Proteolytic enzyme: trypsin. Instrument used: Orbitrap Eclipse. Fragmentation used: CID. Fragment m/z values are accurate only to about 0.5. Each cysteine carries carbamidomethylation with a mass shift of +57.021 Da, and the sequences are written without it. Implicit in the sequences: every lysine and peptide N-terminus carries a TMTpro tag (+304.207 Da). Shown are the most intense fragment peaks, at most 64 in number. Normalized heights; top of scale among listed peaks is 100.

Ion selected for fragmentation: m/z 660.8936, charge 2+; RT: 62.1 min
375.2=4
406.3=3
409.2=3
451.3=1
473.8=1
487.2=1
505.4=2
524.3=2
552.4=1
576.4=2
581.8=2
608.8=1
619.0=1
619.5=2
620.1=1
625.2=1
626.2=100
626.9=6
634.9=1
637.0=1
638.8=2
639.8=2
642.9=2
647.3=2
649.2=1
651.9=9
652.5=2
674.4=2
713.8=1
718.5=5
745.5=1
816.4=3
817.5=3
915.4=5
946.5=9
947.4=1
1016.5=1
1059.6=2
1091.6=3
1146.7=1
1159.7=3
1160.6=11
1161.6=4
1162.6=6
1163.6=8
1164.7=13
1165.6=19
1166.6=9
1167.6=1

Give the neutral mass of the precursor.
With 1.00728 as the proton mass, (m/z − 1.00728) × 2 = 1319.773 Da.

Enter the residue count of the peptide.
Number of residues: 10.

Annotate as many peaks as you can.
375.2,y3
406.3,b1
505.4,b2
651.9,precursor-H2O^2
718.5,b5
816.4,y8
817.5,b6
915.4,y9
946.5,b7
947.4,b7 M+1
1059.6,b8

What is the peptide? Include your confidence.
TVAAAVELSR
Est. probability: 99%